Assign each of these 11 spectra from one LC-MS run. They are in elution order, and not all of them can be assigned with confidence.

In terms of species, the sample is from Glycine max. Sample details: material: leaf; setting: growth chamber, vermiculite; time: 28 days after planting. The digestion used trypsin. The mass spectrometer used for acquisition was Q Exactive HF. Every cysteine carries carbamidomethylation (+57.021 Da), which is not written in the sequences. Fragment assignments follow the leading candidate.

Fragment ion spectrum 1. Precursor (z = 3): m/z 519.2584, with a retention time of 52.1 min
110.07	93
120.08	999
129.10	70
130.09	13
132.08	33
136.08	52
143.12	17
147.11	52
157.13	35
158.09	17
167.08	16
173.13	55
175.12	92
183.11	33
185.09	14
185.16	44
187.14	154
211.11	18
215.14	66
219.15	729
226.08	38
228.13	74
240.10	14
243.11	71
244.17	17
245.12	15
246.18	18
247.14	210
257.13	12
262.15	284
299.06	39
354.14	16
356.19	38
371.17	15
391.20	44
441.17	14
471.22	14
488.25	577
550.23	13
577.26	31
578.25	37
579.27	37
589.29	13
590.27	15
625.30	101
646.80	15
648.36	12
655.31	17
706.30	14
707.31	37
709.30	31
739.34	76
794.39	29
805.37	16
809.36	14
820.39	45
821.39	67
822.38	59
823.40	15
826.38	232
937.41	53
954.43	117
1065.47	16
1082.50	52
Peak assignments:
110.07 → immonium H
120.08 → immonium F
158.09 → y1-NH3
175.12 → y1
219.15 → a2
228.13 → internal LN
243.11 → internal NQ
245.12 → y2-NH3
247.14 → b2
257.13 → internal QQ
262.15 → y2
356.19 → internal LNQ
371.17 → internal NQQ
391.20 → y3
471.22 → y4-NH3
488.25 → y4
625.30 → y5
646.80 → y11-NH3++
655.31 → y11++
739.34 → y6
826.38 → y7
937.41 → y8-NH3
954.43 → y8
1065.47 → y9-NH3
1082.50 → y9
Ranked matches:
1. FVLNQQSNHPESR | confident
Chemical formula: C66H102N22O22
Calculated monoisotopic mass: 1554.7539 Da
Error: -0.3 ppm
Neutral mass: 1554.753 Da

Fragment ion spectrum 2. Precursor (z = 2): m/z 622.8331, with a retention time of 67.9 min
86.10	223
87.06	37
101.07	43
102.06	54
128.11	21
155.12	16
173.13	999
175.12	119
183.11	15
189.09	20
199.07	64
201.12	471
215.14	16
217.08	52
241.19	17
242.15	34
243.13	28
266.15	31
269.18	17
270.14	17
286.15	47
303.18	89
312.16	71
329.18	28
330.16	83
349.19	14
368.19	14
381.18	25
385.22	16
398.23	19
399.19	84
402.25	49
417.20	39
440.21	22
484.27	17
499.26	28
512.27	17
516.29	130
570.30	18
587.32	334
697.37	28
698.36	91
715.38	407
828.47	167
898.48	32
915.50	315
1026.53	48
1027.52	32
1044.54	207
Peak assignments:
86.10 → immonium L/I
87.06 → immonium N
101.07 → immonium Q
102.06 → immonium E
173.13 → a2
175.12 → y1
183.11 → b2-H2O
189.09 → internal ES-CO
199.07 → internal ES-H2O
201.12 → b2
215.14 → internal LE-CO
217.08 → internal ES
242.15 → internal LQ
243.13 → internal LE
286.15 → y2-NH3
303.18 → y2
312.16 → b3-H2O
329.18 → internal SLQ
330.16 → b3
385.22 → y3-NH3
399.19 → b4-H2O
402.25 → y3
417.20 → b4
499.26 → y4-NH3
512.27 → b5-H2O
516.29 → y4
570.30 → y5-NH3
587.32 → y5
698.36 → y6-NH3
715.38 → y6
828.47 → y7
898.48 → y8-NH3
915.50 → y8
1026.53 → y9-H2O
1027.52 → y9-NH3
1044.54 → y9
Ranked matches:
1. SLESLQANVQR | confident
Chemical formula: C51H89N17O19
Calculated monoisotopic mass: 1243.6521 Da
Error: -0.3 ppm
Neutral mass: 1243.652 Da

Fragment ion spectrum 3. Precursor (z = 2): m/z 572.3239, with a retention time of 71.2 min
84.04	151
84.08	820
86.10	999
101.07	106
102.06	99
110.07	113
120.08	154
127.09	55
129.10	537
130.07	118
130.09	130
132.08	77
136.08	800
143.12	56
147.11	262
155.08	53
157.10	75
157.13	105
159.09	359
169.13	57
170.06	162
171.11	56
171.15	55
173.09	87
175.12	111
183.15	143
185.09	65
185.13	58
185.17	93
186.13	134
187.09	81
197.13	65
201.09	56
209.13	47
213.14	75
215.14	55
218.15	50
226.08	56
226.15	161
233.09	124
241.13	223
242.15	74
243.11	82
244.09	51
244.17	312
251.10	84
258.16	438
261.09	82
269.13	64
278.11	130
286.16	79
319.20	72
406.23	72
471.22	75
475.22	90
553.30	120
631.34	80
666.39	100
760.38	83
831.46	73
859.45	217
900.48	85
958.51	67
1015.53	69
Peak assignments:
84.04 → immonium E-H2O
84.08 → immonium K-NH3
86.10 → immonium L/I
102.06 → immonium E
120.08 → immonium F
129.10 → y1-H2O
130.09 → y1-NH3
147.11 → y1
209.13 → b2-NH3
226.15 → b2
244.17 → y2
475.22 → internal PTFE
831.46 → y7
900.48 → b8
1015.53 → y9
Ranked matches:
1. KPSPTFELPK | confident
Chemical formula: C54H86N12O15
Calculated monoisotopic mass: 1142.6336 Da
Error: -0.3 ppm
Species: Glycine max
Neutral mass: 1142.633 Da

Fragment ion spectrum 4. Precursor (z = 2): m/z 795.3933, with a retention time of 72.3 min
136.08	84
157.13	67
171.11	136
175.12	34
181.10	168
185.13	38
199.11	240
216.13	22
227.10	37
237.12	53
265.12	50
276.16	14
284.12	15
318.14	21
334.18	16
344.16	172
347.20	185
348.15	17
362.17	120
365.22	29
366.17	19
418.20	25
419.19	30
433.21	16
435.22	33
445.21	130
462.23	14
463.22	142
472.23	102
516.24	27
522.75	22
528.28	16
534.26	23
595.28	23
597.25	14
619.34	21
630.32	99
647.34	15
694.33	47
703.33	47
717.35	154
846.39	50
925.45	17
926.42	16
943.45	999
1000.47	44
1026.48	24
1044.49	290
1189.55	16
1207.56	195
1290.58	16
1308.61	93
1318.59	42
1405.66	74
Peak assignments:
136.08 → immonium Y
157.13 → a2
171.11 → internal PT-CO
175.12 → y1
181.10 → internal PT-H2O
185.13 → b2
199.11 → internal PT
227.10 → internal PE
237.12 → internal TY-CO
265.12 → internal TY
276.16 → y2
284.12 → internal PAD
344.16 → internal PTY-H2O
347.20 → y3
348.15 → internal TYT-H2O
362.17 → internal PTY
365.22 → b4-H2O
366.17 → internal TYT
445.21 → y4-NH3
462.23 → y4
463.22 → y9-H2O++
472.23 → y9++
516.24 → y5-NH3
522.75 → y10++
528.28 → b5-H2O
595.28 → y11-H2O++
597.25 → internal PESPAD
619.34 → a6
630.32 → y6
647.34 → b6
694.33 → y13-H2O++
703.33 → y13++
717.35 → y7
846.39 → y8
926.42 → y9-NH3
943.45 → y9
1026.48 → y10-H2O
1044.49 → y10
1189.55 → y11-H2O
1207.56 → y11
1308.61 → y12
1405.66 → y13
Ranked matches:
1. ALPTYTPESPADATR | confident
Chemical formula: C69H108N18O25
Calculated monoisotopic mass: 1588.7733 Da
Error: -0.8 ppm
Neutral mass: 1588.772 Da

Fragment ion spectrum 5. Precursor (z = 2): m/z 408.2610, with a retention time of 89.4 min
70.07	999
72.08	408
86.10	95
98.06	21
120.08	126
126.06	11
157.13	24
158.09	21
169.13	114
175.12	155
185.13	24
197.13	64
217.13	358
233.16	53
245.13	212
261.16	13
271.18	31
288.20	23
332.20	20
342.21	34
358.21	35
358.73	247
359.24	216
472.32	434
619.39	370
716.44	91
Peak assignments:
70.07 → immonium P
72.08 → immonium V
86.10 → immonium L/I
120.08 → immonium F
157.13 → internal IA-CO
158.09 → y1-NH3
169.13 → a2
175.12 → y1
185.13 → internal IA
197.13 → b2
217.13 → internal PF-CO
233.16 → internal FI-CO
245.13 → internal PF
261.16 → internal FI
271.18 → y2-NH3
288.20 → y2
332.20 → internal FIA
342.21 → y3-NH3
358.21 → internal PFI
358.73 → y6++
359.24 → y3
472.32 → y4
619.39 → y5
716.44 → y6
Ranked matches:
1. VPFIAIR | confident
Chemical formula: C40H66N10O8
Calculated monoisotopic mass: 814.5065 Da
Error: +1.1 ppm
Neutral mass: 814.507 Da

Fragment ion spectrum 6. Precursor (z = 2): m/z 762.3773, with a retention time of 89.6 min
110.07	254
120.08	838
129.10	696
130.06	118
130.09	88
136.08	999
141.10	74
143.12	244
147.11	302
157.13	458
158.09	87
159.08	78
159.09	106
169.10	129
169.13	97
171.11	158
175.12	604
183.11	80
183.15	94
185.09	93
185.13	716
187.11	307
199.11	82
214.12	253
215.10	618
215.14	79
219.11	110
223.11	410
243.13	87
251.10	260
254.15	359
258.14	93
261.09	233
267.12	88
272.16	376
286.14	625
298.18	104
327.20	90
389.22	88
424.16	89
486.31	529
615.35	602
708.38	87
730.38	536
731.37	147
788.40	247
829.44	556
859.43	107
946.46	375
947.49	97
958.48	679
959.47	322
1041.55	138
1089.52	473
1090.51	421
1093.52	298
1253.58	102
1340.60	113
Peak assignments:
136.08 → immonium Y
157.13 → a2
158.09 → y1-NH3
159.08 → internal AS
171.11 → internal PT-CO
175.12 → y1
185.13 → b2
187.11 → internal VD-CO
199.11 → internal PT
215.10 → internal VD
215.14 → internal TL
223.11 → internal SY-CO
251.10 → internal SY
254.15 → b3-H2O
261.09 → internal ME
272.16 → b3
486.31 → y4
615.35 → y5
730.38 → y6
829.44 → y7
958.48 → y8
1089.52 → y9
Ranked matches:
1. LASYMEVDEPTLR | confident
Chemical formula: C66H106N16O23S
Calculated monoisotopic mass: 1522.7337 Da
Error: +4.1 ppm
Neutral mass: 1522.740 Da

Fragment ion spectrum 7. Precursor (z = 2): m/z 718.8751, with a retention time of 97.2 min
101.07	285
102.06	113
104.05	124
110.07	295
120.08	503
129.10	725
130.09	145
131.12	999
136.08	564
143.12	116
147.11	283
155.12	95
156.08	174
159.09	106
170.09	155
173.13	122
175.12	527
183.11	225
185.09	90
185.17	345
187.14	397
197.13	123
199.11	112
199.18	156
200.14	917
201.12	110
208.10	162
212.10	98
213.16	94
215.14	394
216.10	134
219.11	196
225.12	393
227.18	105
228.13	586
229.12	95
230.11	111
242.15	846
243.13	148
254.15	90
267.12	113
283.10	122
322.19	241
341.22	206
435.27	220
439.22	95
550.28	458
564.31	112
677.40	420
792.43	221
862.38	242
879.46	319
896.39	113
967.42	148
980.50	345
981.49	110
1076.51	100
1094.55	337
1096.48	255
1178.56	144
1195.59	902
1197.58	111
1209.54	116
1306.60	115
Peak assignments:
101.07 → immonium Q
102.06 → immonium E
120.08 → immonium F
175.12 → y1
225.12 → b2-NH3
242.15 → b2
322.19 → y2
435.27 → y3
564.31 → y4
677.40 → y5
792.43 → y6
879.46 → y7
980.50 → y8
1094.55 → y9
1178.56 → y10-NH3
1195.59 → y10
Ranked matches:
1. LQTNTSDLEIFR | confident
Chemical formula: C62H101N17O22
Calculated monoisotopic mass: 1435.7307 Da
Error: +3.4 ppm
Neutral mass: 1435.736 Da

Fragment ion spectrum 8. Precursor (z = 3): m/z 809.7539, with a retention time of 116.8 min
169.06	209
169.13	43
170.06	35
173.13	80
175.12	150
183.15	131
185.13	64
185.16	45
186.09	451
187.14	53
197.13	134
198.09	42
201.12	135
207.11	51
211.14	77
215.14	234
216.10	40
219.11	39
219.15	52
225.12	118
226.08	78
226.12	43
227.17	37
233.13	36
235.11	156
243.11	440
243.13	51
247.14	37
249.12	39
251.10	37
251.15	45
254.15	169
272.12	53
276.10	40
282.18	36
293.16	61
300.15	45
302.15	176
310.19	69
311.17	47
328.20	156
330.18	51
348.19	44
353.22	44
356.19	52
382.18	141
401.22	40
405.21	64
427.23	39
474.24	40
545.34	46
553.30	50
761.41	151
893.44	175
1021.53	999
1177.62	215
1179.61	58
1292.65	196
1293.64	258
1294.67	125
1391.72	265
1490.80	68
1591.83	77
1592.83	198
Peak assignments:
169.06 → b2-NH3
169.13 → internal VP-CO
173.13 → internal VT-CO
186.09 → b2
197.13 → internal VP
201.12 → internal VT
207.11 → internal YA-CO
215.14 → internal EL-CO
219.11 → internal AF
219.15 → internal FV-CO
225.12 → internal EL-H2O
226.08 → b3-NH3
235.11 → internal YA
243.11 → b3
243.13 → internal EL
247.14 → internal FV
251.10 → internal YS
254.15 → internal GVP
272.12 → internal VDG
328.20 → a4
348.19 → internal IYA
356.19 → b4
382.18 → internal YAF
405.21 → internal GIYA
545.34 → y4
761.41 → y6
1021.53 → y8
1177.62 → y10
1292.65 → y11
1391.72 → y12
1490.80 → y13
1591.83 → y14
Ranked matches:
1. GQGIYAFVTVVDGVPYSEELRK | confident
Chemical formula: C111H171N27O34
Calculated monoisotopic mass: 2426.2482 Da
Error: -3.4 ppm
Neutral mass: 2426.240 Da

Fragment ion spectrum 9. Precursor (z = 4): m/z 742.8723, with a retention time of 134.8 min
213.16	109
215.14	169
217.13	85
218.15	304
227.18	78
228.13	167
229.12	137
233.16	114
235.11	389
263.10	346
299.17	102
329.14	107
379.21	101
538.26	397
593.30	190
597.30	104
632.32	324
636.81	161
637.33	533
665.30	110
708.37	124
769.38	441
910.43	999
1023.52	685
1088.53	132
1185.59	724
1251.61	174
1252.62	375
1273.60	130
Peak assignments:
218.15 → y2
227.18 → internal LI
228.13 → internal LN
229.12 → b2
235.11 → internal DF-CO
263.10 → internal DF
299.17 → internal LNA
379.21 → internal HAVA
538.26 → b5
593.30 → y11++
632.32 → y6
636.81 → y12++
637.33 → b6
708.37 → b7
769.38 → y7
910.43 → b9
1023.52 → b10
1088.53 → y10
1185.59 → y11
1251.61 → b12
Ranked matches:
1. LDTHAVASDLIDFLNASPTAFHAVDEAK | fairly confident
Chemical formula: C132H202N34O44
Calculated monoisotopic mass: 2967.4614 Da
Error: -0.4 ppm
Species: Glycine max
Neutral mass: 2967.460 Da

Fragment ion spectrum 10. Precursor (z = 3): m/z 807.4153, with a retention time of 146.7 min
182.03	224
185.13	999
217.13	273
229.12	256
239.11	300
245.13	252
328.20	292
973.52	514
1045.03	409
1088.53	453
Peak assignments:
185.13 → b2
229.12 → internal LD
239.11 → internal TH
245.13 → internal FP
973.52 → y8
1045.03 → y18++
1088.53 → y9
Ranked matches:
1. ALFPPGSWYSLLDWTHTITSK | tentative
Neutral mass: 2419.224 Da

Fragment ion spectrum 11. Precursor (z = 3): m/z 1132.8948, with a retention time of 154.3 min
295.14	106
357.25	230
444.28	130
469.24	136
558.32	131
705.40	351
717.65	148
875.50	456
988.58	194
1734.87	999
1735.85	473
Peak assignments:
357.25 → y3
444.28 → y4
469.24 → internal PVGSQ
558.32 → y5
705.40 → y6
875.50 → y8
988.58 → y9
1734.87 → y16
Ranked matches:
1. SNSADGLAFFLAPVGSQPQSDDGFLGLFNSPLK | tentative
Neutral mass: 3395.663 Da